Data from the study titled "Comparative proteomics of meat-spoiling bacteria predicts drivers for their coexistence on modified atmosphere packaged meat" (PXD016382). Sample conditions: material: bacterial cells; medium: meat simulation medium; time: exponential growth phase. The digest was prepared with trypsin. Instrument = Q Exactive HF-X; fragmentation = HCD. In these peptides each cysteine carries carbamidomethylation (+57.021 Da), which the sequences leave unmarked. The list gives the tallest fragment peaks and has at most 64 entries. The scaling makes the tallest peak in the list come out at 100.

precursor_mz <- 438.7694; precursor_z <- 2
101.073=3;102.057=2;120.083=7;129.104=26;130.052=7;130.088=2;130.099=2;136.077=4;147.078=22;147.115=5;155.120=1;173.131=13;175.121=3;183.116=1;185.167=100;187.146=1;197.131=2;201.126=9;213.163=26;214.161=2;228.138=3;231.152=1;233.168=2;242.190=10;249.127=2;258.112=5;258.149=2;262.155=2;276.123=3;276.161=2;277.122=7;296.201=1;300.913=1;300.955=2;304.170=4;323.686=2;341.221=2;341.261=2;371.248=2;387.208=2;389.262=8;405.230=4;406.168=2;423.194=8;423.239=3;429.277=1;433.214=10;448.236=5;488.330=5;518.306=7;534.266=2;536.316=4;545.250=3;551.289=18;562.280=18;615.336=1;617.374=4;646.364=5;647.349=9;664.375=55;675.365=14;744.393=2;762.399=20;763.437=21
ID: IVIKFEQ [toss-up, 60%]; else LVQIFEK [toss-up, 40%]
Another sequence also explains some of the peaks.
Precursor neutral mass: 875.524 Da
Ion assignments (best match): imm(Q) = 101.073 | imm(E) = 102.057 | imm(F) = 120.083 | y1-NH3 = 130.052 | y1 = 147.078 | a2 = 185.167 | b2 = 213.163 | int IK = 242.190 | int FE-CO = 249.127 | y2-H2O = 258.112 | y2 = 276.123 | int FE = 277.122 | y5-H2O^2 = 323.686 | int VIK = 341.261 | int IKF = 389.262 | y3-NH3 = 406.168 | y3 = 423.194 | int VIKF = 488.330 | int IKFE = 518.306 | y4-NH3 = 534.266 | y4 = 551.289 | y5-H2O = 646.364 | y5-NH3 = 647.349 | y5 = 664.375
Looks chimeric with: LSINWSR (2+), giving y1 = 175.121 | b2 = 201.126 | y2 = 262.155 | y3 = 448.236 | y4 = 562.280 | y5 = 675.365 | y6 = 762.399